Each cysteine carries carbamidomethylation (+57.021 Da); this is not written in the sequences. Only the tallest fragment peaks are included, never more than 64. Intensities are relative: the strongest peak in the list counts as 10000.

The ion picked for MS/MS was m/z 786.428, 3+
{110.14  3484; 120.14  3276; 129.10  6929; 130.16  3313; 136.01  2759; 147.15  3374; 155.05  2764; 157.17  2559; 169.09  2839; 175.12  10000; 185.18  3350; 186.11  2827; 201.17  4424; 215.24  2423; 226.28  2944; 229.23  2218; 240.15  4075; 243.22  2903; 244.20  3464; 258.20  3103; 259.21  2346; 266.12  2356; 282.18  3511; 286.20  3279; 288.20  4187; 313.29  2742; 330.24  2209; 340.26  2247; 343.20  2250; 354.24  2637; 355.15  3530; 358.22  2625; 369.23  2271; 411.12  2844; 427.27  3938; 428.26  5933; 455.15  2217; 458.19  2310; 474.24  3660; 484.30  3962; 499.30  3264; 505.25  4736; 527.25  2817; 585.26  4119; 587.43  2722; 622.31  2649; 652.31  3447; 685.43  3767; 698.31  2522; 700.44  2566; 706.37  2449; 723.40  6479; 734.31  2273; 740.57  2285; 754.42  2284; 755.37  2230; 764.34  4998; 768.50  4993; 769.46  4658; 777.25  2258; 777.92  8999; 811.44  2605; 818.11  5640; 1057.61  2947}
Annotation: y_1 +R 175.12, y_2 +I 288.20, y_4 +GE 474.24, y_5 +L 587.43, y_6 +L 700.44, y_9 +EEV 1057.61, y_12(2+) +PSK 685.43, y_15(2+) +PPA 818.11, b_1 +[+26.0157]-K 155.05, b_2 +A 226.28, b_3 +E 355.15, b_4 +E 484.30, b_6 +PA 652.31, b_7 +A 723.40, y_1-18 157.17, b_7-17 or b_14-18(2+) 706.37
Best hit: [+26.0157]-KAEEPAAPPAPSKEEVLLGEIR (prob. 0.50)

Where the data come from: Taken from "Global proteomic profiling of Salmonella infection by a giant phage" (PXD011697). The sample originates from Salmonella phage SPN3US. Conditions of this sample: material: cells; medium: M9CA medium with glucose. Cleavage enzyme: trypsin. Spectra from Orbitrap Fusion Lumos. Low-resolution MS/MS; allow 0.5 m/z on fragment masses.